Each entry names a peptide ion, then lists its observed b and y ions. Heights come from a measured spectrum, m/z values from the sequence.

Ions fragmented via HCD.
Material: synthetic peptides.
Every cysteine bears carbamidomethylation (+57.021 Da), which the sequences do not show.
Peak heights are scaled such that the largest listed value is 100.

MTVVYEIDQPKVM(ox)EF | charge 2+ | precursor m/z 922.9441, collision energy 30
233.095(33) b(2)
332.164(69) b(3)
431.232(36) b(4)
766.380(100) y(6)
894.439(15) y(7)
1009.466(44) y(8)
1122.550(29) y(9)
1251.593(28) y(10)
1414.656(41) y(11)

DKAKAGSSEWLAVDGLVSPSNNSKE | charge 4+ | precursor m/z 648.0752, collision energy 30
148.060(48) y(1)
244.129(5) b(2)
276.155(9) y(2)
315.166(6) b(3)
363.187(5) y(3)
388.183(68) y(7)^2+
431.699(41) y(8)^2+
477.230(5) y(4)
481.233(3) y(9)^2+
505.919(3) b(15)^3+
530.757(13) b(10)^2+
587.299(27) b(11)^2+
591.273(9) y(5)
605.648(4) b(18)^3+
622.817(47) b(12)^2+
658.352(3) b(7)
672.351(23) b(13)^2+
673.333(10) y(13)^2+
678.305(16) y(6)
708.852(18) y(14)^2+
729.865(12) b(14)^2+
745.384(9) b(8)
758.376(84) b(15)^2+
765.394(10) y(15)^2+
775.358(87) y(7)
814.918(47) b(16)^2+
862.390(100) y(8)
874.427(6) b(9)
961.458(23) y(9)
1060.506(6) b(10)

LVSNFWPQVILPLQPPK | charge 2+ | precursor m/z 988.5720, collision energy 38
147.113(5) y(1)
213.160(11) b(2)
244.166(25) y(2)
341.218(100) y(3)
414.235(3) b(4)
469.277(3) y(4)
561.303(13) b(5)
679.414(41) y(6)
747.382(5) b(6)
792.498(9) y(7)
905.582(6) y(8)
1004.650(3) y(9)
1132.709(1) y(10)
1229.762(15) y(11)

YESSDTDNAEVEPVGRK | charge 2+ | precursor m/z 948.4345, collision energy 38
147.113(2) y(1)
293.113(41) b(2)
303.214(4) y(2)
360.235(17) y(3)
380.145(7) b(3)
459.304(2) y(4)
556.357(100) y(5)
582.204(2) b(5)
685.399(29) y(6)
784.468(30) y(7)
913.510(26) y(8)
984.547(21) y(9)
1098.590(28) y(10)
1213.617(15) y(11)
1314.665(16) y(12)
1429.692(6) y(13)
1516.724(5) y(14)
1603.756(8) y(15)

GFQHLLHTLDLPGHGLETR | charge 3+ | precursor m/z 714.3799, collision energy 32
175.119(11) y(1)
205.097(10) b(2)
276.167(30) y(2)
333.156(3) b(3)
356.690(30) y(6)^2+
385.201(8) y(7)^2+
405.209(4) y(3)
417.224(10) b(7)^2+
433.728(66) y(8)^2+
467.748(13) b(8)^2+
470.215(13) b(4)
490.270(22) y(9)^2+
518.293(5) y(4)
524.290(4) b(9)^2+
547.783(1) y(10)^2+
575.315(38) y(5)
581.804(66) b(10)^2+
583.299(24) b(5)
604.325(3) y(11)^2+
638.346(6) b(11)^2+
654.849(6) y(12)^2+
696.383(21) b(6)
712.374(13) y(6)
723.378(10) y(13)^2+
769.395(29) y(7)
779.920(6) y(14)^2+
833.442(9) b(7)
836.462(5) y(15)^2+
866.448(100) y(8)
904.992(9) y(16)^2+
933.487(2) b(17)^2+
934.489(6) b(8)
979.532(16) y(9)
1047.573(2) b(9)
1094.559(17) y(10)
1162.600(22) b(10)
1207.643(11) y(11)
1275.684(12) b(11)
1308.691(9) y(12)
1429.759(3) b(13)
1445.750(2) y(13)

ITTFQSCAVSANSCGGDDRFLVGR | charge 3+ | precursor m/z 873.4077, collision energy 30
175.119(10) y(1)
215.139(27) b(2)
232.140(9) y(2)
316.187(6) b(3)
331.209(3) y(3)
374.235(8) y(6)^2+
431.748(9) y(7)^2+
444.293(4) y(4)
591.361(5) y(5)
626.299(5) y(11)^2+
669.815(7) y(12)^2+
726.836(13) y(13)^2+
747.462(17) y(6)
762.355(17) y(14)^2+
805.871(71) y(15)^2+
855.405(49) y(16)^2+
862.489(19) y(7)
890.923(40) y(17)^2+
970.939(40) y(18)^2+
1014.455(100) y(19)^2+
1034.538(4) y(9)
1078.484(42) y(20)^2+
1152.018(20) y(21)^2+
1194.041(6) b(22)^2+
1202.542(19) y(22)^2+

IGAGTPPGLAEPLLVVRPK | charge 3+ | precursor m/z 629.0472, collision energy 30
147.113(3) y(1)
171.113(11) b(2)
242.150(6) b(3)
244.166(3) y(2)
299.171(2) b(4)
299.705(1) y(5)^2+
356.247(1) y(6)^2+
400.219(4) b(5)
400.267(1) y(3)
461.316(11) y(8)^2+
497.272(1) b(6)
499.335(5) y(4)
594.325(1) b(7)
598.404(9) y(5)
651.346(3) b(8)
694.935(9) y(13)^2+
711.488(10) y(6)
743.461(100) y(14)^2+
822.496(2) y(16)^2+
824.572(2) y(7)
835.467(1) b(10)
858.014(1) y(17)^2+
886.525(5) y(18)^2+
921.624(13) y(8)
964.510(3) b(11)
1050.667(2) y(9)
1121.704(2) y(10)
1174.647(1) b(13)

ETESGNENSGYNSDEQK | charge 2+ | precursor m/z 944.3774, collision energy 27
147.113(28) y(1)
231.098(89) b(2)
275.171(26) y(2)
360.140(37) b(3)
404.214(23) y(3)
519.241(33) y(4)
606.273(64) y(5)
720.316(92) y(6)
747.279(30) b(7)
764.811(30) y(14)^2+
829.332(21) y(15)^2+
883.379(30) y(7)
940.401(80) y(8)
1027.433(100) y(9)
1141.476(80) y(10)
1270.518(26) y(11)
1384.561(20) y(12)
1441.583(41) y(13)
1528.615(32) y(14)

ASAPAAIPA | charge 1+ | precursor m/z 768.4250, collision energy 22
187.108(2) y(2)
230.114(1) b(3)
300.192(2) y(3)
327.166(1) b(4)
371.229(1) y(4)
398.203(2) b(5)
442.266(1) y(5)
469.241(14) b(6)
539.319(7) y(6)
582.325(100) b(7)
610.356(1) y(7)
679.377(1) b(8)

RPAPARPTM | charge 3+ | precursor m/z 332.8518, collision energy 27
150.058(16) y(1)
254.161(41) b(2)
325.198(100) b(3)
336.679(35) y(6)^2+
424.248(25) b(8)^2+
504.260(12) y(4)
575.297(42) y(5)
672.350(26) y(6)

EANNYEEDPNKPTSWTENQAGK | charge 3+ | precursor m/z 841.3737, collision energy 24
147.113(2) y(1)
201.087(9) b(2)
204.134(9) y(2)
275.171(7) y(3)
315.130(6) b(3)
374.185(2) y(7)^2+
403.230(2) y(4)
429.173(8) b(4)
467.225(5) y(8)^2+
510.741(2) y(9)^2+
517.273(7) y(5)
592.236(16) b(5)
609.791(34) y(11)^2+
646.315(12) y(6)
652.773(1) b(11)^2+
673.839(10) y(12)^2+
721.279(4) b(6)
730.860(4) y(13)^2+
747.363(28) y(7)
751.823(1) b(13)^2+
779.386(100) y(14)^2+
795.339(1) b(14)^2+
836.900(39) y(15)^2+
850.321(3) b(7)
888.379(1) b(15)^2+
901.421(43) y(16)^2+
933.442(12) y(8)
938.903(1) b(16)^2+
965.348(10) b(8)
965.943(88) y(17)^2+
1003.424(1) b(17)^2+
1020.474(12) y(9)
1047.474(42) y(18)^2+
1060.446(1) b(18)^2+
1104.496(17) y(19)^2+
1121.522(5) y(10)
1159.993(1) b(20)^2+
1161.517(16) y(20)^2+
1176.444(1) b(10)
1188.504(1) b(21)^2+
1197.036(2) y(21)^2+
1218.575(31) y(11)
1304.539(2) b(11)
1346.670(1) y(12)
1557.766(1) y(14)
1589.671(1) b(14)

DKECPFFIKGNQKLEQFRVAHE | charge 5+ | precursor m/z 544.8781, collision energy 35
148.060(69) y(1)
244.129(25) b(2)
267.105(9) b(4)^2+
285.119(36) y(2)
306.167(1) y(5)^2+
315.631(7) b(5)^2+
356.156(14) y(3)
373.172(19) b(3)
376.865(2) y(9)^3+
379.701(3) y(6)^2+
389.165(7) b(6)^2+
419.563(3) y(10)^3+
443.730(15) y(7)^2+
455.225(6) y(4)
462.249(1) y(11)^3+
462.700(2) b(7)^2+
500.264(7) y(12)^3+
508.251(32) y(8)^2+
519.271(32) y(13)^3+
533.202(73) b(4)
561.969(100) y(14)^3+
564.793(65) y(9)^2+
599.664(50) y(15)^3+
611.326(12) y(5)
628.841(27) y(10)^2+
630.255(25) b(5)
648.687(63) y(16)^3+
668.821(4) b(11)^2+
692.870(5) y(11)^2+
697.709(20) y(17)^3+
730.060(31) y(18)^3+
749.892(5) y(12)^2+
758.394(9) y(6)
777.324(16) b(6)
778.402(44) y(13)^2+
783.404(3) y(19)^3+
812.755(2) b(20)^3+
842.450(38) y(14)^2+
886.453(9) y(7)
898.992(9) y(15)^2+
924.392(7) b(7)
972.526(8) y(16)^2+
1015.496(12) y(8)
1037.476(2) b(8)
1046.060(2) y(17)^2+
1128.580(6) y(9)
1256.675(1) y(10)

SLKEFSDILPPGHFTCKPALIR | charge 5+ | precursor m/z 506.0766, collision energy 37
175.119(16) y(1)
201.123(20) b(2)
233.162(1) y(6)^3+
285.192(22) y(5)^2+
288.203(4) y(2)
329.218(4) b(3)
401.287(10) y(3)
404.198(1) b(7)^2+
414.897(2) y(10)^3+
429.255(1) y(7)^2+
458.261(14) b(4)
466.255(12) y(12)^3+
472.324(19) y(4)
479.779(2) y(8)^2+
498.606(22) y(13)^3+
553.313(6) y(9)^2+
569.377(100) y(5)
605.329(8) b(5)
621.842(11) y(10)^2+
650.353(10) y(11)^2+
690.372(4) y(18)^3+
692.361(5) b(6)
697.472(8) y(6)
698.880(41) y(12)^2+
747.406(21) y(13)^2+
807.388(24) b(7)
857.503(9) y(7)
920.472(7) b(8)
958.550(15) y(8)
1105.619(12) y(9)
1396.752(1) y(12)